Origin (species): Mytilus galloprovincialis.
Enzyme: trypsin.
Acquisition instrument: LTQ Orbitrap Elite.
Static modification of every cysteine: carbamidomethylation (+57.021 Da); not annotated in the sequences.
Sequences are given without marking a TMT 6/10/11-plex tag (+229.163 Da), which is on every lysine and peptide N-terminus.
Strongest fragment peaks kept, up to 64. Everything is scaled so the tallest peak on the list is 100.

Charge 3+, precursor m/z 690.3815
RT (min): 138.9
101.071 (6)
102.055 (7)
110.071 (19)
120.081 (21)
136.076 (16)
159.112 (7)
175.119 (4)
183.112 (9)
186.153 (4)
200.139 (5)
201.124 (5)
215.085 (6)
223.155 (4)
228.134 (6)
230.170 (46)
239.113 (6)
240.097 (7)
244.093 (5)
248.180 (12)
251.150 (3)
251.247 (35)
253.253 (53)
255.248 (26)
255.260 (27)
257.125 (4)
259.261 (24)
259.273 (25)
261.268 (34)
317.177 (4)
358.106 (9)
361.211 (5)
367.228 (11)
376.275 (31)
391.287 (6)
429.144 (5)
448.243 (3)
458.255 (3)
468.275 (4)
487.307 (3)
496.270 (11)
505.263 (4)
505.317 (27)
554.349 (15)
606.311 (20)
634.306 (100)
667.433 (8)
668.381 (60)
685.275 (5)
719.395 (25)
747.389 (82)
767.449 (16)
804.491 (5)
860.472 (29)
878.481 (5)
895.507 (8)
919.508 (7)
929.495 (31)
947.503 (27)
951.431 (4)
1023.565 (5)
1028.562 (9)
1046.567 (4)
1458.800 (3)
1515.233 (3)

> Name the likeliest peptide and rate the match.
  MSGEILSVQQVYEK 99%

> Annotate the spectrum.
imm Q at 101.071, imm E at 102.055, imm Y at 136.076, int. LS-H2O at 183.112, int. VQ-CO at 200.139, int. LS at 201.124, int. VQ at 228.134, tag ion at 230.170, int. QQ at 257.125, b1 at 361.211, y1 at 376.275, b2 at 448.243, y2-H2O at 487.307, b3 at 505.263, y2 at 505.317, a4 at 606.311, b4 at 634.306, y3 at 668.381, a5 at 719.395, b5 at 747.389, y4 at 767.449, b6 at 860.472, y5-NH3 at 878.481, y5 at 895.507, a7 at 919.508, b7-H2O at 929.495, b7 at 947.503, y6 at 1023.565, b8-H2O at 1028.562, b8 at 1046.567

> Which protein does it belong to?
60S ribosomal protein L18a (MGAL_10B061238, A0A8B6F3Z0), residues 57 to 70.

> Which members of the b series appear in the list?
b1, b2, b3, b4, b5, b6, b7 and b8.